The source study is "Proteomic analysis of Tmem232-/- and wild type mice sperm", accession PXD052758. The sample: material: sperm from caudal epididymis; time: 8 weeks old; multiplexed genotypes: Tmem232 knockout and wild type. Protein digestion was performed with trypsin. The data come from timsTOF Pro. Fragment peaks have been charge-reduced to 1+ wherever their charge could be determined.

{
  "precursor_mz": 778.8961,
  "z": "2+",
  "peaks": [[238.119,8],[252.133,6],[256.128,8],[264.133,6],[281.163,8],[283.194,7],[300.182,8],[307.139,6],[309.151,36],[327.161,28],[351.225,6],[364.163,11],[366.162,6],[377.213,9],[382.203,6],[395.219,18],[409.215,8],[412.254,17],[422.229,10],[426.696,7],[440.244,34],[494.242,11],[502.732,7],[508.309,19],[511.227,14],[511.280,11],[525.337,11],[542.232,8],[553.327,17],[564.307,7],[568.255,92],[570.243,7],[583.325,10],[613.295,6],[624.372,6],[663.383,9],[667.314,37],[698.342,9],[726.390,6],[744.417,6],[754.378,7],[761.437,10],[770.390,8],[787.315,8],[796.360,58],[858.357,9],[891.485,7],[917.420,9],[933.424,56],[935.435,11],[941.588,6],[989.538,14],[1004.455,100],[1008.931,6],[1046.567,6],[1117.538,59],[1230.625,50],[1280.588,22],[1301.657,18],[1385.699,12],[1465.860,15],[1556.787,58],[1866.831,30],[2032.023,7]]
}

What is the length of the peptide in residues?
It has 15 residues.

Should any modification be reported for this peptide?
Reportable modification: yes; carbamidomethylation on C14.

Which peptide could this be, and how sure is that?
GPTALLAHEVGFGC(+57.02)K - 99%

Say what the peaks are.
y2	307.139
y3	364.163
y4	511.227
y5	568.255
y6	667.314
y7	796.360
y8	933.424
y9	1004.455
y9^2	502.732
y10	1117.538
y11	1230.625
y12	1301.657
b3	256.128
b4	327.161
b5	440.244
b6	553.327
b7	624.372
b8	761.437
b10	989.538
b11	1046.567
y13-17	1385.699
b3-18	238.119
b4-18	309.151
b5-18	422.229
a5	412.254
a6	525.337
prec-17^2	770.390
prec	1556.787

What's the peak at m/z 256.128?
m/z 256.128 is due to b3, that is, the first 3 residues (GPT), charge 1+.

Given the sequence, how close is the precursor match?
The deviation from the calculated m/z of 778.8981 is -2.6 ppm.

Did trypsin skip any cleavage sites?
None were missed.

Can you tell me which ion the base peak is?
The ion observed at m/z 1004.455 is y9. It represents the last 9 residues (AHEVGFGCK), charge 1+.